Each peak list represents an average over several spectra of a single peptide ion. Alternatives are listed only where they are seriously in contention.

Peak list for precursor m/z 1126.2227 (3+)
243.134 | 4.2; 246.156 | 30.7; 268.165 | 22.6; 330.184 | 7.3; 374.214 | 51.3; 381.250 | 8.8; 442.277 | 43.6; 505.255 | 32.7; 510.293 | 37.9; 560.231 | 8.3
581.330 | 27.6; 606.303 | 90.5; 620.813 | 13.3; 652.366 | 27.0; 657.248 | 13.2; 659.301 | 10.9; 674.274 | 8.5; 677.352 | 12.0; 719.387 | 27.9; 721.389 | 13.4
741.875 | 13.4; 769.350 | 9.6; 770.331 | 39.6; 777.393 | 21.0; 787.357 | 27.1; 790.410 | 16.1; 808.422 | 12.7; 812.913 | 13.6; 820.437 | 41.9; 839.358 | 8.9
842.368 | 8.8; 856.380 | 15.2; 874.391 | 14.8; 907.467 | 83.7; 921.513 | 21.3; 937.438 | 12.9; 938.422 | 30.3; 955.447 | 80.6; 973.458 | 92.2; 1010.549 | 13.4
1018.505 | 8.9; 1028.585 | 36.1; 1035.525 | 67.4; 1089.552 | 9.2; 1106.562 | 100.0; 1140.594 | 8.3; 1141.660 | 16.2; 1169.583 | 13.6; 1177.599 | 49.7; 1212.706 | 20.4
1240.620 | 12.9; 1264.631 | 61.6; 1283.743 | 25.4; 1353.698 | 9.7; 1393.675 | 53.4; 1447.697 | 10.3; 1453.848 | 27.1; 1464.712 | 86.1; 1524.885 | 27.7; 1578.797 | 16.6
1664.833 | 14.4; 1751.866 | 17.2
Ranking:
1. QSSEQN[Deamidated]LSVPVALEAASSIAESAAQSTITMQAR (very strong, 99%)
Molecular formula: C139H234N40O55S
Calculated monoisotopic mass: 3375.6464 Da
Intensity explained: 56%
Source protein: PEP-dependent dihydroxyacetone kinase, ADP-binding subunit DhaL (dhaL, P76014)
Identified fragments: y10 1106.562, y5 606.303, y14 1464.712, y8 907.467, y9 1035.525, y12 1264.631, y13 1393.675, y3 374.214, y11 1177.599, y7 820.437, b7-H2O 770.331, internal-PVALE 510.293, y4 505.255, y2 246.156, y6 719.387, internal-PVALEA 581.330, internal-PVA 268.165, y17 1751.866, y16 1664.833, b6-H2O 657.248, y14-NH3 1447.697, y9-NH3 1018.505, internal-PVAL 381.250, b5 560.231, internal-LE 243.134

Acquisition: In terms of species, the sample is from Escherichia coli. Ions fragmented via HCD.